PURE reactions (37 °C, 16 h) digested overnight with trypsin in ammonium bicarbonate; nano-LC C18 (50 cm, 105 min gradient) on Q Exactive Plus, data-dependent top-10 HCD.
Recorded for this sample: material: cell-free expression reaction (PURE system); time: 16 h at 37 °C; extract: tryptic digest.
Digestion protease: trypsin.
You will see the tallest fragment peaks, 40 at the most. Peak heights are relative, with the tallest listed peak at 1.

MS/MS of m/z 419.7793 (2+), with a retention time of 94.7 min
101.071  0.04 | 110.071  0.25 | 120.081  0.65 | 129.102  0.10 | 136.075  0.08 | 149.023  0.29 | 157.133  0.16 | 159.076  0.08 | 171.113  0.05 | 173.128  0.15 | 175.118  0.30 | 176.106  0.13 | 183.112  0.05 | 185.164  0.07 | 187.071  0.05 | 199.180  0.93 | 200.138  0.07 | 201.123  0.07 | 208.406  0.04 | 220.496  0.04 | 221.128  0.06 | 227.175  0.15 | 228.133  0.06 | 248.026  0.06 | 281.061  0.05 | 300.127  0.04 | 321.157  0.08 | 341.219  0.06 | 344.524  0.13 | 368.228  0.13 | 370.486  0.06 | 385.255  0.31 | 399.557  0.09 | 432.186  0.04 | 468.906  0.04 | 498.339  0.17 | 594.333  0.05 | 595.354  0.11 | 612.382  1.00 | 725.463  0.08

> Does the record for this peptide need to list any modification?
No modifications to list.

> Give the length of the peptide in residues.
The peptide is 7 residues long.

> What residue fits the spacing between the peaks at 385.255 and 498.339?
The gap equals 113.084 and corresponds to leucine or isoleucine (L/I), which has a residue mass of 113.084.

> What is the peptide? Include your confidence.
ILNLPIR (99%)

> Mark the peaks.
- 175.12: y1
- 199.18: a2
- 200.14: LN-CO internal
- 227.18: b2
- 228.13: LN internal
- 341.22: b3
- 368.23: y3-NH3
- 385.26: y3
- 498.34: y4
- 595.35: y5-NH3
- 612.38: y5
- 725.46: y6